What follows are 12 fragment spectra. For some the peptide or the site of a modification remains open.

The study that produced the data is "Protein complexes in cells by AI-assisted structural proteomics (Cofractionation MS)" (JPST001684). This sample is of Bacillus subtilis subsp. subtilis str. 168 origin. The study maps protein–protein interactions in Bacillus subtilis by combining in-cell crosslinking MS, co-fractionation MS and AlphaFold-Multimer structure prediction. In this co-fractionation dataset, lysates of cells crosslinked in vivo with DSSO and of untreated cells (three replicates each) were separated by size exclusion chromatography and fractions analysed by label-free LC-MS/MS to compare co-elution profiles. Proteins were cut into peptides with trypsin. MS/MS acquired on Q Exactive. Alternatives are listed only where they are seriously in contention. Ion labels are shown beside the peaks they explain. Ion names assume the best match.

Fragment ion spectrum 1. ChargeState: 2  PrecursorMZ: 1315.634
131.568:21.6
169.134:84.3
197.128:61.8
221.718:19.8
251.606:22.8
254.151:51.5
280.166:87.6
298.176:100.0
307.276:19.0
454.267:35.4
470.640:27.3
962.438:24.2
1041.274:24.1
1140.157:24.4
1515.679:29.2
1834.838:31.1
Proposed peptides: no confident match
Observed mass: 2629.253 Da

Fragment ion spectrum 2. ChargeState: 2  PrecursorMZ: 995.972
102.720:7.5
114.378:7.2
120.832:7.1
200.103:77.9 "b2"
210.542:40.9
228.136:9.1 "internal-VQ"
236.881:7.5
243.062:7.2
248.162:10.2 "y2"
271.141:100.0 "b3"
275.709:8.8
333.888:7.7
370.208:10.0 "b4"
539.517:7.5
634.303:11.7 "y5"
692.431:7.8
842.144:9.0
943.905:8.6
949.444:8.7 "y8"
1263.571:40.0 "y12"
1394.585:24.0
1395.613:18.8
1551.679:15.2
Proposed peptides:
1. AQAVAGVMGGAESEVQE[Methyl]DTK | 0.25
2. AQAVAGVMGGAESEVQED[Methyl]TK | 0.10
The site of the modification is ambiguous.
Observed mass: 1989.929 Da

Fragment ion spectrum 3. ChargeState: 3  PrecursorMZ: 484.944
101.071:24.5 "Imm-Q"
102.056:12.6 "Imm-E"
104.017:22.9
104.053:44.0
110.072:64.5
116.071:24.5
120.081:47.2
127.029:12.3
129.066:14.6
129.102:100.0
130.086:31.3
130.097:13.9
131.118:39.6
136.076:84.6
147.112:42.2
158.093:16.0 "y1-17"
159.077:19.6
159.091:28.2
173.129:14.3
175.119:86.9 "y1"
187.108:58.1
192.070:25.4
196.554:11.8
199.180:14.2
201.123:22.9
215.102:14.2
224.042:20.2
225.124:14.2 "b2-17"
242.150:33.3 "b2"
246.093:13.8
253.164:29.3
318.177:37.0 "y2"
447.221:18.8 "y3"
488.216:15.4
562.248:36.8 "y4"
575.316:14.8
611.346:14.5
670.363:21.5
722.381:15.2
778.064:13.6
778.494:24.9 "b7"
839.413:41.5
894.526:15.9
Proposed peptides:
1. IQLRPVAIDEE[Methyl]R | 0.80
2. IQLRPVAIDE[Methyl]ER | 0.10
The site of the modification is ambiguous.
Taxon: Bacillus subtilis; Observed mass: 1451.810 Da

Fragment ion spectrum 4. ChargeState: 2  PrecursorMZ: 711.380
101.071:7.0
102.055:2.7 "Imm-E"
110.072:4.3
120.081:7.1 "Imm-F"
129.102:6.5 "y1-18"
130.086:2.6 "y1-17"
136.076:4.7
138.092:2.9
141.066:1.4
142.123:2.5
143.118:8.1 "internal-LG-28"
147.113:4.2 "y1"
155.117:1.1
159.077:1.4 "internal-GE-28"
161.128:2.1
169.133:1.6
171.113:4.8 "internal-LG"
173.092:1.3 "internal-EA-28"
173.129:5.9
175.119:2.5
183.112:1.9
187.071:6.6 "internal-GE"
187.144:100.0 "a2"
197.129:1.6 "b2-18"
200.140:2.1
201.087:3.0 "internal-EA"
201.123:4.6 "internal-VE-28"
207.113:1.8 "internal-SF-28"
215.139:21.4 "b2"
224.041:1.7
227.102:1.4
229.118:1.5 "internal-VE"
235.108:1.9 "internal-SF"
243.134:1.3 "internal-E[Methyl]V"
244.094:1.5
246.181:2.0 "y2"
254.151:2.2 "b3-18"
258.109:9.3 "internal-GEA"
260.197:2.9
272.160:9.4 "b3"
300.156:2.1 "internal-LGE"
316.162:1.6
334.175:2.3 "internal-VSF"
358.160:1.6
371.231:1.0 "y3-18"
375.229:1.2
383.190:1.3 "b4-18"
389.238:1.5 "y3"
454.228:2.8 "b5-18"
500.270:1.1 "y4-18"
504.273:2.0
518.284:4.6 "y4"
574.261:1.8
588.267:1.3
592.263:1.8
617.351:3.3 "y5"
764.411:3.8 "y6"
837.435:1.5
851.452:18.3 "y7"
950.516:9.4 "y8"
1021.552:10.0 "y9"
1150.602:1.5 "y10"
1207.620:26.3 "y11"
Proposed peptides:
1. TLGEAVSFVEE[Methyl]VK | 0.80
2. TLGEAVSFVE[Methyl]EVK | 0.10
The site of the modification is ambiguous.
Taxon: Bacillus subtilis; Observed mass: 1420.745 Da

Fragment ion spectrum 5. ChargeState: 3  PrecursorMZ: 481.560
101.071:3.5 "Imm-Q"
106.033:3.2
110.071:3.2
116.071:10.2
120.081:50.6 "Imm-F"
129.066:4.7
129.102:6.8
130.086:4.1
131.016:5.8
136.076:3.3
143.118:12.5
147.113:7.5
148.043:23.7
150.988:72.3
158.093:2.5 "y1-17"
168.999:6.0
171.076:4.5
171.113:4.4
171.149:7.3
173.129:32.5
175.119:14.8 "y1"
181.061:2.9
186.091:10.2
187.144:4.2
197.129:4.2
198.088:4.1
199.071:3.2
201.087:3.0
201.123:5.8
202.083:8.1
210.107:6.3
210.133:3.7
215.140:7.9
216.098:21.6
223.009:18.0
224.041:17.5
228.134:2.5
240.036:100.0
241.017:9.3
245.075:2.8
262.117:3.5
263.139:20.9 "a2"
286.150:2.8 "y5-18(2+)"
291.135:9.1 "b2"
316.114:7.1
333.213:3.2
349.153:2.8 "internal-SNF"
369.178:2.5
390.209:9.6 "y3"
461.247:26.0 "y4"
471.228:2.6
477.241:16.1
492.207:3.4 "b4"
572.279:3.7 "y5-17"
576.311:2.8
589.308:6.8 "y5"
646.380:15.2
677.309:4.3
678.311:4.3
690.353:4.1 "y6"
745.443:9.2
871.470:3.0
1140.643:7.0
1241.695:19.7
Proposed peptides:
1. FE[Methyl]SNFNTQATNR | 0.75
Observed mass: 1441.658 Da

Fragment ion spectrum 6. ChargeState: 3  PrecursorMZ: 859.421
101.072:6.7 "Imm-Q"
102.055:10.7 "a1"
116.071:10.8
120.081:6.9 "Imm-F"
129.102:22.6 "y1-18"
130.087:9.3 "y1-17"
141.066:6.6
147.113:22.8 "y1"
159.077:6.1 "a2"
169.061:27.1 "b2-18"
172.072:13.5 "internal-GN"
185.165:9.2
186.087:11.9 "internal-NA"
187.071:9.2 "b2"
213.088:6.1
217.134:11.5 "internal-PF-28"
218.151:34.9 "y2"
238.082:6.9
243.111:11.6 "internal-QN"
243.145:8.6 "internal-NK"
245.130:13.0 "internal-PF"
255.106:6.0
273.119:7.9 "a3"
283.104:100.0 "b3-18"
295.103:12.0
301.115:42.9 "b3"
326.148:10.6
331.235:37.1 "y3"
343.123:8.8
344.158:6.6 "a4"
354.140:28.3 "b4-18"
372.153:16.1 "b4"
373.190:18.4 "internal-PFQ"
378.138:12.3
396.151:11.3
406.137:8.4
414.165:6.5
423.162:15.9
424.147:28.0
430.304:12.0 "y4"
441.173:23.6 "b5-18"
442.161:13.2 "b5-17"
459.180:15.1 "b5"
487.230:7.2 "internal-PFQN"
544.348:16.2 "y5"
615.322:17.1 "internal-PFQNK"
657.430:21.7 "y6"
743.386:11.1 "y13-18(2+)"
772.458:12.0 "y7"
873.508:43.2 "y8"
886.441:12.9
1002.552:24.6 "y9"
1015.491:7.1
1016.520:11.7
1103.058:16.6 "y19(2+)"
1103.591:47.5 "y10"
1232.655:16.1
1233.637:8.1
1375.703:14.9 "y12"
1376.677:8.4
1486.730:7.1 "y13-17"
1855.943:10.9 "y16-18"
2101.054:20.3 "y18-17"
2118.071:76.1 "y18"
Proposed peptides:
1. EGNASPFQNKQE[Methyl]ETETDLNVLAK | 0.75
2. EGNASPFQNKQEE[Methyl]TETDLNVLAK | 0.15
The site of the modification is ambiguous.
Taxon: Bacillus subtilis; Observed mass: 2575.241 Da

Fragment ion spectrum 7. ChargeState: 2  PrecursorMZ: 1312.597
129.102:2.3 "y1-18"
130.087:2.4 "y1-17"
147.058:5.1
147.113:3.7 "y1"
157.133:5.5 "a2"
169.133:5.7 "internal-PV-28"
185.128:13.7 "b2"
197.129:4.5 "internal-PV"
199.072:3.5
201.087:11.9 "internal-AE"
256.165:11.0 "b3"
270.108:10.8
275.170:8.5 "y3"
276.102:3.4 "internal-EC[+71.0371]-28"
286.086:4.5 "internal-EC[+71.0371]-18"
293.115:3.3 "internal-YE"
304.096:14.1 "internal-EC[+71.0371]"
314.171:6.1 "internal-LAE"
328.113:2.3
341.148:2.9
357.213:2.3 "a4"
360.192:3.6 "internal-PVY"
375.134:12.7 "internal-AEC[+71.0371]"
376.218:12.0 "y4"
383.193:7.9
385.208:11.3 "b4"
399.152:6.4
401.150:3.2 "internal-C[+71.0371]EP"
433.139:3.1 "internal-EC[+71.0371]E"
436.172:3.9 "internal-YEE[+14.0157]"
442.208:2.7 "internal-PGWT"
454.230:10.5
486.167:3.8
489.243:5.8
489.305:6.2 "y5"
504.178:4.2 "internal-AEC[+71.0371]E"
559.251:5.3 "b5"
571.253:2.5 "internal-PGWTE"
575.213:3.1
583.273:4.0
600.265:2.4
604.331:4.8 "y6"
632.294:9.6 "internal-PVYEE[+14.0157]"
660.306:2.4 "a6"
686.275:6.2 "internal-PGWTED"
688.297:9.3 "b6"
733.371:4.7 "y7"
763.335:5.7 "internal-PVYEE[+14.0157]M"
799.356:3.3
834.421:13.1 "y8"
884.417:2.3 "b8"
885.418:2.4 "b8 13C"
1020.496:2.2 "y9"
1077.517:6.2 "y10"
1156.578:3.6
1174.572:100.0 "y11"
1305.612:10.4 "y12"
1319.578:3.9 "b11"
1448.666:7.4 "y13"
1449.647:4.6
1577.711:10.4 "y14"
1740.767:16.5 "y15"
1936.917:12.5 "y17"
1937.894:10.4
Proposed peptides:
1. ALAEC[+71.0371]EPVYEE[+14.0157]MPGWTEDITGAK | 0.40
Observed mass: 2623.179 Da

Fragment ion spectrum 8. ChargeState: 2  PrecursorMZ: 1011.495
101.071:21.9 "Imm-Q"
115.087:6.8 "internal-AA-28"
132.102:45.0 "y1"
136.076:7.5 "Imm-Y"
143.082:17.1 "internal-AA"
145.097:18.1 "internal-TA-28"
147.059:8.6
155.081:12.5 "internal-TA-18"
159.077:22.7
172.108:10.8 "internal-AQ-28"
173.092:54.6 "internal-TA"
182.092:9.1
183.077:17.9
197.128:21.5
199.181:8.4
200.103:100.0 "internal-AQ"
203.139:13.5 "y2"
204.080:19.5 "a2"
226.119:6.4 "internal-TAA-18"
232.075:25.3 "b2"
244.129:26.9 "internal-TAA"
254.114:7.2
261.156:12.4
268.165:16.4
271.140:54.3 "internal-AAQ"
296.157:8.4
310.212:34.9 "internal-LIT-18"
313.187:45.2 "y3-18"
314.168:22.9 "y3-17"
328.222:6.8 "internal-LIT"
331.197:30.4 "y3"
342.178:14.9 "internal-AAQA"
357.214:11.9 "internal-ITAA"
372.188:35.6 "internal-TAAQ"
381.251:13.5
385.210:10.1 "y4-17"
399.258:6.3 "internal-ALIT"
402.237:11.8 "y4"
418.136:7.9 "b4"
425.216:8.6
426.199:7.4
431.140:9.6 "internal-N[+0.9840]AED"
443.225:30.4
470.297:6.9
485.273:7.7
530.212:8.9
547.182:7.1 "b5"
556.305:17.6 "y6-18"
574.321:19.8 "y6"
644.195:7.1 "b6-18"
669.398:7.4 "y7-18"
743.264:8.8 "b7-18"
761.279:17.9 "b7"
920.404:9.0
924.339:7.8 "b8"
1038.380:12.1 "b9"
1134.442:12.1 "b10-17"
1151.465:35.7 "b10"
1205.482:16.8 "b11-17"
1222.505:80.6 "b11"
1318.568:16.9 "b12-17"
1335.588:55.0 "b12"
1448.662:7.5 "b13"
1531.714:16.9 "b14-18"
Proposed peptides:
1. GC[+71.0371]N[+0.9840]AEDVYNLALITAAQAL | 0.90
Taxon: Bacillus subtilis; Observed mass: 2020.975 Da

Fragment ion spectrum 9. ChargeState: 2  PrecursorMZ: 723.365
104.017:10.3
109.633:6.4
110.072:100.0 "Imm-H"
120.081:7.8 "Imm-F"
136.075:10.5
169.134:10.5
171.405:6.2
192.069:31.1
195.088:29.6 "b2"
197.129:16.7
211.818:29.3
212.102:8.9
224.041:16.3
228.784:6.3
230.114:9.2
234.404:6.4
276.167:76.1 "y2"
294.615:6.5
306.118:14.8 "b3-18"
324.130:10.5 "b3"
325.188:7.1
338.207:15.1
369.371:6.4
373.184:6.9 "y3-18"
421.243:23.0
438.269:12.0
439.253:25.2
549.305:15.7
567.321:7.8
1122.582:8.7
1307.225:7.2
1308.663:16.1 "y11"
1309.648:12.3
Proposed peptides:
1. HGENFMILLDSR[Methyl] | 0.40
Observed mass: 1444.715 Da

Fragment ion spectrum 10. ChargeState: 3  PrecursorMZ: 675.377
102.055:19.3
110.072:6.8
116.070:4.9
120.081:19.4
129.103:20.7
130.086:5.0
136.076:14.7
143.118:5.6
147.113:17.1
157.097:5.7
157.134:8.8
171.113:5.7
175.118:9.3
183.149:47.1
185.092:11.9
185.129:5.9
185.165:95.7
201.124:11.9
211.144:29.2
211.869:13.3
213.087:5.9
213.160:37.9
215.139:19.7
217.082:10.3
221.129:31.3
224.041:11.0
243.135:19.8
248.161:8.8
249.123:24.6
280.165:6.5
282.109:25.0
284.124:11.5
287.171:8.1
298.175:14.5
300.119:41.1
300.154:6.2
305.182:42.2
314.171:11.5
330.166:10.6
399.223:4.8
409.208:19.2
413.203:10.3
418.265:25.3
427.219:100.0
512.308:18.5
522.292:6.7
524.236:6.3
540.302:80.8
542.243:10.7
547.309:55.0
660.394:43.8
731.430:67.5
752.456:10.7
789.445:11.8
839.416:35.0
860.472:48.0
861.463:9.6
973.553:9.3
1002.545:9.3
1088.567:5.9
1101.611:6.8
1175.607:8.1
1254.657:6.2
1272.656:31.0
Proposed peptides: unassigned
Observed mass: 2023.109 Da

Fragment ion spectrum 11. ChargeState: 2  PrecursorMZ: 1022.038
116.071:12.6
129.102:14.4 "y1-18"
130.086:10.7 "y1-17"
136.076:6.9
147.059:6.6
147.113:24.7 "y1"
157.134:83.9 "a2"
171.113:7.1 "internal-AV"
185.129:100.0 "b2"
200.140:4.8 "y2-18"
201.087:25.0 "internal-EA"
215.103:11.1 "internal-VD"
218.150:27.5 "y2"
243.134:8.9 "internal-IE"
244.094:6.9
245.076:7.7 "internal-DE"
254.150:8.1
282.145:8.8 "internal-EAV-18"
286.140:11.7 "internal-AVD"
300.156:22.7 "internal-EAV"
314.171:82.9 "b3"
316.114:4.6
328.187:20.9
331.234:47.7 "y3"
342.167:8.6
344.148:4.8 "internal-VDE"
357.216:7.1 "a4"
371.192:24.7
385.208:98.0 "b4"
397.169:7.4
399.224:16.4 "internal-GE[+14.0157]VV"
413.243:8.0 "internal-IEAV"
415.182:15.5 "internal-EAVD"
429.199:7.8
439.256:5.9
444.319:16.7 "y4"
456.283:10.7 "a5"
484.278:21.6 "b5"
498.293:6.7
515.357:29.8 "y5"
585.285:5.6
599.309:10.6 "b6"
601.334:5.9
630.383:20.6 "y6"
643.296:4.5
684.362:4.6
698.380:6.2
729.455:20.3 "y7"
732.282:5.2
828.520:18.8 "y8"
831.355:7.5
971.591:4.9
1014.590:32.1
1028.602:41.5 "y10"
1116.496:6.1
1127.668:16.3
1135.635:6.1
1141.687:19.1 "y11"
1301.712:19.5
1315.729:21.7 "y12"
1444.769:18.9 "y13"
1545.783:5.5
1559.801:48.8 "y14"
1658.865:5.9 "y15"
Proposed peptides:
1. AIEAVDEC[+71.0371]LGE[+14.0157]VVDAILAK | 0.40
Observed mass: 2042.061 Da

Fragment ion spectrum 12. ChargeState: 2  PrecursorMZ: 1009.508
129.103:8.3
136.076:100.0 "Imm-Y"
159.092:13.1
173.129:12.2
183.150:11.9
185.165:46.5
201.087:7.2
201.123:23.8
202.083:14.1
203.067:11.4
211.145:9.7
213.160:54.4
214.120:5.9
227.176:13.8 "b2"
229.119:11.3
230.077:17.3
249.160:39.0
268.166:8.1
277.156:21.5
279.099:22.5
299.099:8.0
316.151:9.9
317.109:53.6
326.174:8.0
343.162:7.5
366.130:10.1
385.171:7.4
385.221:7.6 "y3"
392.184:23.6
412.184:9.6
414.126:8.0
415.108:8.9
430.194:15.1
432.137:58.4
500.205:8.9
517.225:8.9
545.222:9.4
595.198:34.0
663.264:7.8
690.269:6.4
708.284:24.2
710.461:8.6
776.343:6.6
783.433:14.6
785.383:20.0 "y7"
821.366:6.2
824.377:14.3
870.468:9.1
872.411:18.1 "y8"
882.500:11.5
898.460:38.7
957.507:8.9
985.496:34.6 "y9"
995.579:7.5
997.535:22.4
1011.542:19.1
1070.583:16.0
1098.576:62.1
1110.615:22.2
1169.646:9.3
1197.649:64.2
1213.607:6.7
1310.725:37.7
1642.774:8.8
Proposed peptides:
1. LIVLYDSNDISLDGDLD[Dehydrated]R | 0.30
Observed mass: 2017.001 Da